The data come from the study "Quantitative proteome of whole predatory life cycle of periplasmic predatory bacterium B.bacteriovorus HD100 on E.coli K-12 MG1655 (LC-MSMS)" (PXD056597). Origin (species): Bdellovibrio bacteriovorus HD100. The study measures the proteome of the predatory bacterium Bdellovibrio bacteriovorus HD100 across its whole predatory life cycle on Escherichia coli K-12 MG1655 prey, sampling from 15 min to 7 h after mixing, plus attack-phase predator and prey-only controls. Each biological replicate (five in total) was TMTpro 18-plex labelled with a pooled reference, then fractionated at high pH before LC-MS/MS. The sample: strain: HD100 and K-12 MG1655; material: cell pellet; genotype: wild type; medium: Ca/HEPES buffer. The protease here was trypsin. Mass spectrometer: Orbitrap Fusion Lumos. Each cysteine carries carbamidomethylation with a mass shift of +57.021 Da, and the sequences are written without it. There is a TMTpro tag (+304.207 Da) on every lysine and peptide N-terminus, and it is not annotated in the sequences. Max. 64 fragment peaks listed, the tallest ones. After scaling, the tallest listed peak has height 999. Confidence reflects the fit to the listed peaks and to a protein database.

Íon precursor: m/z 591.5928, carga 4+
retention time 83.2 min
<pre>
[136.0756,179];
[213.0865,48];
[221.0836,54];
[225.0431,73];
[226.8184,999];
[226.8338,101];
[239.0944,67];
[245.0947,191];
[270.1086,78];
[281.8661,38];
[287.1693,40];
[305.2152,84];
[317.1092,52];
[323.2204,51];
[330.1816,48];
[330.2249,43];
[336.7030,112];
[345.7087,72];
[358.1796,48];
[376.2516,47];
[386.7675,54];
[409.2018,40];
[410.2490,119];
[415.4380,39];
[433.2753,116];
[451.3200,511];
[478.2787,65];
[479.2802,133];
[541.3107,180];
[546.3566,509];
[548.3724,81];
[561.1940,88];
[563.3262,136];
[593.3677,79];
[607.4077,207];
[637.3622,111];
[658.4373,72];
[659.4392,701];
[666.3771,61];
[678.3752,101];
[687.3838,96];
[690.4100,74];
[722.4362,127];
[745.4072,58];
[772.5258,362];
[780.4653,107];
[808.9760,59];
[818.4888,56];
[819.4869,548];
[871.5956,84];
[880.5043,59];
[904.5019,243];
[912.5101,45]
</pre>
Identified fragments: {"y1 +K": 451.3200, "y3 +GV": 607.4077, "y4 +D": 722.4362, "y5 +P": 819.4869, "y5++": 410.2490, "b2 +GA": 433.2753, "b3 +L": 546.3566, "b4 +L": 659.4392, "b5 +L": 772.5258, "b6 +V": 871.5956, "internal-PD": 213.0865, "internal-PM(+15.99)": 245.0947, "internal-PDG": 270.1086, "internal-SDN": 317.1092, "internal-PM(+15.99)I": 358.1796, "cleaved tag": 305.2152}
Possible peptides: {"GALLLVSDNPM(+15.99)IPDGVK": "99%"}
Chemical formula: C93[13C]14H181N21[15N]4O31S
Intensity explained: 49%
Protein match: AMP nucleosidase (amn, Q6MNL5)
Species: Bdellovibrio bacteriovorus